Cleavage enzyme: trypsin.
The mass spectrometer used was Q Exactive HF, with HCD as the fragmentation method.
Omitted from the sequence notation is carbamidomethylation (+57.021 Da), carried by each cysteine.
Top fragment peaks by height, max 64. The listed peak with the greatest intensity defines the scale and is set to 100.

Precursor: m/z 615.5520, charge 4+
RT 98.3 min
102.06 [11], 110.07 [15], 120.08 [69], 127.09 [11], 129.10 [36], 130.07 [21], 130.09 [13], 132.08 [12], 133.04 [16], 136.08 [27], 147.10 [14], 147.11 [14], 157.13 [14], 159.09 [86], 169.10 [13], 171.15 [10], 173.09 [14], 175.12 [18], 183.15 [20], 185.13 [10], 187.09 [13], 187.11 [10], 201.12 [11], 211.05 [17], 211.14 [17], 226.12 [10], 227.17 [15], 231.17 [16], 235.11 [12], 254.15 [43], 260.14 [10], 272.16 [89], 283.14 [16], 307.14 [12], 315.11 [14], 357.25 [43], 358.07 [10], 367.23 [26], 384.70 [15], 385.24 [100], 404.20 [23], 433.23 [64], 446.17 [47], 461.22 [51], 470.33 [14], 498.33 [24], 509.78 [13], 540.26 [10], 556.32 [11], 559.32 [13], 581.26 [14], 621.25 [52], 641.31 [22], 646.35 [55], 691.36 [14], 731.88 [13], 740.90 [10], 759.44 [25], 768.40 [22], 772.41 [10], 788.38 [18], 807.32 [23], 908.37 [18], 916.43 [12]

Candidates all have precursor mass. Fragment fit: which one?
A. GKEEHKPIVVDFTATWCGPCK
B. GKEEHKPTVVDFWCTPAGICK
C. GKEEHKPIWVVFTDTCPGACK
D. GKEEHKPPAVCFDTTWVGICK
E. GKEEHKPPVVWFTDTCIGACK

A fits best. b and y ions matched in the spectrum: 11 for A, 3 for B, 4 for C, 4 for D and 4 for E.

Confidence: 99%
Matched peaks:
- y1 +K, 147.11
- y2 +C, 307.14
- y3 +P, 404.20
- y4 +G, 461.22
- y5 +C, 621.25
- y6 +W, 807.32
- y7 +T, 908.37
- b5, 581.26
- b9^2+, 509.78
- b10^2+ +V, 559.32
- b13^2+ +DFT, 740.90
- y1-H2O, 129.10
- y1-NH3, 130.09
- b2-NH3, 169.10
- b6-H2O, 691.36
- b13-H2O^2+, 731.88
- CGP internal, 315.11
- immonium E, 102.06
- immonium H, 110.07
- immonium F, 120.08
- immonium C(cam), 133.04
- immonium W, 159.09